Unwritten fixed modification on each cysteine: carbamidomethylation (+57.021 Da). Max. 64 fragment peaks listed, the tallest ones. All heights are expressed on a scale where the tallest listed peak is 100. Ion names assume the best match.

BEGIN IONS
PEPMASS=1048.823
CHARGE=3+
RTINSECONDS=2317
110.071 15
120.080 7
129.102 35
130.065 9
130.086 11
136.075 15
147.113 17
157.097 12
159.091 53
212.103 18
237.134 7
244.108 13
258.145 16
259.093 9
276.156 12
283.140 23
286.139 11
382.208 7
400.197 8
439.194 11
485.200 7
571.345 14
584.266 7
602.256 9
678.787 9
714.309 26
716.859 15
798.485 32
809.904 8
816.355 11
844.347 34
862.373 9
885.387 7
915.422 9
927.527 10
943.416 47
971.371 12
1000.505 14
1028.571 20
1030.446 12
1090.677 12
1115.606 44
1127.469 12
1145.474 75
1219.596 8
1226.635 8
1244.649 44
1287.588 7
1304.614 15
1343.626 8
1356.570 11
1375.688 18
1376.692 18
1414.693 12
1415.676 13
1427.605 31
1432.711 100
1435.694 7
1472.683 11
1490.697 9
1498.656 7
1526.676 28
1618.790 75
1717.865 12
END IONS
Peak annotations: 110.071: imm H, 129.102: a2, 130.086: y1-NH3, 136.075: imm Y, 147.113: y1, 157.097: b2, 159.091: imm W, 212.103: PN internal, 237.134: HV internal, 244.108: WG internal, 258.145: a3, 259.093: EE internal, 276.156: y2, 283.140: PNA internal, 286.139: b3, 382.208: PNAV internal, 400.197: YHV internal, 439.194: HVSD internal, 571.345: y5, 678.787: b12²⁺, 714.309: b13²⁺, 716.859: y13²⁺, 798.485: y7, 809.904: y14²⁺, 816.355: a7, 844.347: b7, 885.387: b16²⁺, 915.422: a8, 927.527: y8, 943.416: b8, 1000.505: y18²⁺, 1028.571: y9, 1030.446: b9, 1115.606: y10, 1127.469: b10-H2O, 1145.474: b10, 1219.596: y22²⁺, 1226.635: y11-H2O, 1244.649: y11, 1356.570: b12, 1375.688: y12, 1376.692: y12 iso1, 1414.693: y13-H2O, 1415.676: y13-NH3, 1427.605: b13, 1432.711: y13, 1526.676: b14, 1618.790: y14, 1717.865: y15
Possible sequences: {"GVEEEYHVSDPNAVWGMESTEARPVVEK": "very strong, 99%"}
PTMs: none
Formula: C136H206N36O48S
Calculated monoisotopic mass: 3143.4506 Da
Bond coverage: 20 of 27

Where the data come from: Sample from Prevotella intermedia ATCC 25611 = DSM 20706. Conditions of this sample: strain: ATCC 25611; medium: brain-heart infusion and tryptic soy broth with hemin, vitamin K and cysteine; time: 24 h growth. Protein digestion was performed with trypsin. The mass spectrometer was Orbitrap Fusion Lumos.